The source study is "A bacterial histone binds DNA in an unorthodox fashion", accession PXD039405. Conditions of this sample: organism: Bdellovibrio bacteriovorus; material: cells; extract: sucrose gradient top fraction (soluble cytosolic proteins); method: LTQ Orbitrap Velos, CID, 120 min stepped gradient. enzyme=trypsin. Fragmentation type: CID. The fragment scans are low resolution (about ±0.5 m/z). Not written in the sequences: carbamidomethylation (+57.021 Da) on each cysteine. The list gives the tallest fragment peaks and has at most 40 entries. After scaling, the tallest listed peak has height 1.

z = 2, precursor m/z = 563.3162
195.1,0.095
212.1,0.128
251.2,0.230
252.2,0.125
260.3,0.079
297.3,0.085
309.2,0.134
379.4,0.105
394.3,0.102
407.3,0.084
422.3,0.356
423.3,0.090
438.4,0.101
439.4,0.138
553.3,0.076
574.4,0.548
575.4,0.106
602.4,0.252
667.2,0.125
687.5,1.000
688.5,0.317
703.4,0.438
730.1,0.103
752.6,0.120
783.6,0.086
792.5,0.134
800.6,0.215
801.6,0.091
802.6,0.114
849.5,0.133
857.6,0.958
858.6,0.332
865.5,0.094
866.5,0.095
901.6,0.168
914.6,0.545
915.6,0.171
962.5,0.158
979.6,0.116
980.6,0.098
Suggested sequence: NPGGLLDQAIK (99%)
Modified residues: none
Molecular formula: C49H84N14O16
Precursor mass error: -1.0 ppm
Matched intensity: 71%
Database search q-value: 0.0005
Organism: Bdellovibrio bacteriovorus
Stretches of unproven order: N1-P2, D7-A9
Peaks accounted for:
195.1,0.095 b2-NH3
212.1,0.128 b2
251.2,0.230 b3-H2O
252.2,0.125 unknown
260.3,0.079 y2
297.3,0.085 unknown
309.2,0.134 b4-NH3
379.4,0.105 unknown
394.3,0.102 unknown
407.3,0.084 unknown
422.3,0.356 b5-NH3
423.3,0.090 b5-NH3 isotope
438.4,0.101 unknown
439.4,0.138 b5
553.3,0.076 unknown
574.4,0.548 y5
575.4,0.106 y5 isotope
602.4,0.252 unknown
667.2,0.125 unknown
687.5,1.000 y6
688.5,0.317 y6 isotope
703.4,0.438 unknown
730.1,0.103 unknown
752.6,0.120 unknown
783.6,0.086 unknown
792.5,0.134 unknown
800.6,0.215 y7
801.6,0.091 y7 isotope
802.6,0.114 unknown
849.5,0.133 b9-NH3
857.6,0.958 y8
858.6,0.332 y8 isotope
865.5,0.094 unknown
866.5,0.095 b9
901.6,0.168 unknown
914.6,0.545 y9
915.6,0.171 y9 isotope
962.5,0.158 b10-NH3
979.6,0.116 b10
980.6,0.098 unknown